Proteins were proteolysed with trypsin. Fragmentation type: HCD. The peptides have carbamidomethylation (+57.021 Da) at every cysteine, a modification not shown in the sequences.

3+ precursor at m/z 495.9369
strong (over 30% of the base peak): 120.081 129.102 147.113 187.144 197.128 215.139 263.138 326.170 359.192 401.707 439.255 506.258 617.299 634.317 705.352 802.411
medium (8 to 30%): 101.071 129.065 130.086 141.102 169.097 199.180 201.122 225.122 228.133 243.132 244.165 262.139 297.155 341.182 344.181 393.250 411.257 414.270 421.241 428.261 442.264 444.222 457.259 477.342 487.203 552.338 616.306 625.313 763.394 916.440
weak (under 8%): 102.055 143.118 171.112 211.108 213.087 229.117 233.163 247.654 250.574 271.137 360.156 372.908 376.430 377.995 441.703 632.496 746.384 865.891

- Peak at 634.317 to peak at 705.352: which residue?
  The step is 71.035; alanine (A) has residue mass 71.037 and matches it.

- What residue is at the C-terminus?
  It is lysine (K).

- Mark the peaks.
  147.113 [y1 +K]; 262.139 [y2 +D]; 359.192 [y3 +P]; 506.258 [y4 +F]; 634.317 [y5 +Q]; 705.352 [y6 +A]; 802.411 [y7 +P]; 401.707 [y7 2+]; 916.440 [y8 +N]; 243.132 [b2 +EI]; 344.181 [b3 +T]; 457.259 [b4 +I]; 129.102 [y1-H2O]; 130.086 [y1-NH3]; 341.182 [y3-H2O]; 616.306 [y5-H2O]; 617.299 [y5-NH3]; 225.122 [b2-H2O]; 326.170 [b3-H2O]; 439.255 [b4-H2O]; 552.338 [b5-H2O]; 102.055 [a1]; 215.139 [a2]; 141.102 [int(PA-CO)]; 169.097 [int(PA)]; 213.087 [int(PD)]; 228.133 [int(IN)]; 297.155 [int(PAQ)]; 360.156 [int(FPD)]; 442.264 [int(TIIN)]; 444.222 [int(PAQF)]; 101.071 [imm(Q)]; 120.081 [imm(F)]

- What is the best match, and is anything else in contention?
  EITIINPAQFPDK
Confidence: near certain

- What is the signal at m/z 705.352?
  mz=705.352; ion=y6; description=the last 6 residues (AQFPDK), charge 1+

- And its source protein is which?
  Translation factor GUF1, mitochondrial (GUF1, Q8N442), residues 451 to 463.

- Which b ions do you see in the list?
  b2, b3 and b4.

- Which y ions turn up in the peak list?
  y1, y2, y3, y4, y5, y6, y7 and y8.